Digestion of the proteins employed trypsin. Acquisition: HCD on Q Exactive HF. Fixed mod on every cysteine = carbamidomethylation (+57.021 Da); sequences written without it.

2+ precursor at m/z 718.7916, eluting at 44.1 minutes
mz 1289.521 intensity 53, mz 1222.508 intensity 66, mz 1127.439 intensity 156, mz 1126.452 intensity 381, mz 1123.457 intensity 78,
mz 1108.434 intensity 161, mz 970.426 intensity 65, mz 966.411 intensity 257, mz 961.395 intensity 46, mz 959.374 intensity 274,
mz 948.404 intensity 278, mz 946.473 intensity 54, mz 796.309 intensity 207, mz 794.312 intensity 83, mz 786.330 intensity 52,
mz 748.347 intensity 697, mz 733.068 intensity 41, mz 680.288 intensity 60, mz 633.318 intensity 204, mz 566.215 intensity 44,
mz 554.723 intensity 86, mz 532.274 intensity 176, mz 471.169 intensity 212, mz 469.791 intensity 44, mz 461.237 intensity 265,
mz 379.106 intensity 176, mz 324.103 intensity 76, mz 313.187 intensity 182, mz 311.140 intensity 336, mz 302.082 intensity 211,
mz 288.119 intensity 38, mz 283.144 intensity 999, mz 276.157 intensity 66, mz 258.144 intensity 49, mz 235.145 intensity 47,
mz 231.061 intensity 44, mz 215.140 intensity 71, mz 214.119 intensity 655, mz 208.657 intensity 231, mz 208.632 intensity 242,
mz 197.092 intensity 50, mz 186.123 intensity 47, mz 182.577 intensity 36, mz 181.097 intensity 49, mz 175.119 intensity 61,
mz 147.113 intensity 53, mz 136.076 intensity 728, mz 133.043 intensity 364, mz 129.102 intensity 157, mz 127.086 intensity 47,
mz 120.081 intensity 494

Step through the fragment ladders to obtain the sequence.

The 2+ precursor at m/z 718.7916 corresponds to a neutral mass of 1435.569 Da.

y series, C-terminal end first, starting from the mass of water plus a proton (19.018):
y1 147.113: +128.095 = K
y2 276.157: +129.044 = E
y4 461.237: +185.080 = possibly A + N, or G + Q (order not shown)
y5 532.274: +71.037 = A
y6 633.318: +101.044 = T
y7 748.347: +115.029 = D
y(n) 966.411: +218.064 = possibly A + M(+15.99), or M + S (order not shown)
y(n) 1126.452: +160.041 = C(+57.02)
y(n) 1289.521: +163.069 = Y
From the last y ion to the intact peptide (MH+): 147.05 = F

b series, read from the N-terminus, starting from a proton (1.007):
b2 311.140: +310.133 = possibly F + Y (order not shown)
b3 471.169: +160.029 = C(+57.02)

Reading, N- to C-terminus: FYC(218.064 Da)DTA(185.080 Da)EK (unresolved stretches are given as masses).

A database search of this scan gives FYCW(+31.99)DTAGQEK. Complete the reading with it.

W(+31.99) weighs 218.069, for the gap of 218.064.
GQ weighs 185.080, for the gap of 185.080.
Whole peptide: calculated 1435.571 Da, measured 1435.569.

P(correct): 0.90
Assignments:
imm. F	120.08
y1-H2O+	129.10
imm. C(cam)	133.04
imm. Y	136.08
y1+	147.11
y2-H2O+	258.14
y2+	276.16
a2+	283.14
internal-DTA	288.12
b2+	311.14
internal-YC	324.10
internal-CW(+31.99)	379.11
y4+	461.24
b3+	471.17
y5+	532.27
y9-H2O++	554.72
y6+	633.32
y7+	748.35
y8-H2O+	948.40
y8+	966.41
y9-H2O+	1108.43
y9+	1126.45
y10+	1289.52